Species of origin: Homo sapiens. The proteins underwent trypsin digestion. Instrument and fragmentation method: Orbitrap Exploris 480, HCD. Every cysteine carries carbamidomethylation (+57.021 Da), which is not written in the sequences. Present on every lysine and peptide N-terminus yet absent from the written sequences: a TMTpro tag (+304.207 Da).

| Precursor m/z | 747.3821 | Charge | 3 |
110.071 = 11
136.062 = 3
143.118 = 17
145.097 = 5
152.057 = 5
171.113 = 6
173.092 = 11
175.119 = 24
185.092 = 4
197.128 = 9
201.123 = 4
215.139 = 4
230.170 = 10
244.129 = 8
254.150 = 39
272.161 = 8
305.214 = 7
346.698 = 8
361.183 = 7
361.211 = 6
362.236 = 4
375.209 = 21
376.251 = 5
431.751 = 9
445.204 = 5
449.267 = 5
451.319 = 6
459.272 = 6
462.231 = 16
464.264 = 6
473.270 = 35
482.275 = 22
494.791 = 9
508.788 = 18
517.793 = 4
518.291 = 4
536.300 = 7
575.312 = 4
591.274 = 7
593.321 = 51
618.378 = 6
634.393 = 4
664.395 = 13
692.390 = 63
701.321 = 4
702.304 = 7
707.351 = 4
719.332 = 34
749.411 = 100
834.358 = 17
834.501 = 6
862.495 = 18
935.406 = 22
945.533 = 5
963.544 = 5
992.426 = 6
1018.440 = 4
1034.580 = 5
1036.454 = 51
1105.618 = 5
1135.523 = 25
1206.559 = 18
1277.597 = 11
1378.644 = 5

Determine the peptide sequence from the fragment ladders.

The uncharged mass of the precursor at m/z 747.3821 (3+) is 2239.124 Da.

With water plus a proton (19.018) as the starting point, the y ladder from the C-terminus reads:
y1 175.119: +156.101 = R
y? 361.183: +186.064 = a gap that could be W, or A + D, or E + G
y? 462.231: +101.048 = T
y? 591.274: +129.043 = E
y? 719.332: +128.058 = Q
y? 834.358: +115.026 = D
y? 935.406: +101.048 = T
y? 1036.454: +101.048 = T
y? 1135.523: +99.069 = V
y? 1206.559: +71.036 = A
y? 1277.597: +71.038 = A
y? 1378.644: +101.047 = T
Gap between the last y ion and the whole peptide (MH+): 861.49 = an unresolved gap

In the b series, reading runs from the N-terminus and begins at a proton (1.007):
b1 362.236: +361.229 = G with the terminal +304.21
b2 449.267: +87.031 = S
b3 536.300: +87.033 = S
b4 593.321: +57.021 = G
b5 692.390: +99.069 = V
b6 749.411: +57.021 = G
b7 862.495: +113.084 = L/I
b8 963.544: +101.049 = T
b9 1034.580: +71.036 = A
b10 1105.618: +71.038 = A

These steps get as far as GSSGVGLTAAVTTDQET[186.064 Da]R, leaving the gaps open. Mass does not tell L from I, so L stands for either.

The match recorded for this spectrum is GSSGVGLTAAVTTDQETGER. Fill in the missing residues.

186.064 Da is GE, whose residues add up to 186.064.
Its calculated mass is 2239.125 Da, and the precursor gives 2239.124.

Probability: 99%
Annotation:
mz,ion
143.12,internal GL-CO
145.10,internal TA-CO
171.11,internal GL
173.09,internal TA
175.12,y1+
197.13,internal LT-H2O
201.12,internal VT
215.14,internal LT
244.13,internal SGV
254.15,internal GLT-H2O
272.16,internal GLT
305.21,whole tag
361.18,y3+
362.24,b1+
445.20,y4-NH3+
449.27,b2+
462.23,y4+
518.29,b3-H2O+
536.30,b3+
575.31,b4-H2O+
591.27,y5+
593.32,b4+
664.40,a5+
692.39,b5+
701.32,y6-H2O+
702.30,y6-NH3+
719.33,y6+
749.41,b6+
834.36,y7+
834.50,a7+
862.50,b7+
935.41,y8+
945.53,b8-H2O+
963.54,b8+
1018.44,y9-H2O+
1034.58,b9+
1036.45,y9+
1105.62,b10+
1135.52,y10+
1206.56,y11+
1277.60,y12+
1378.64,y13+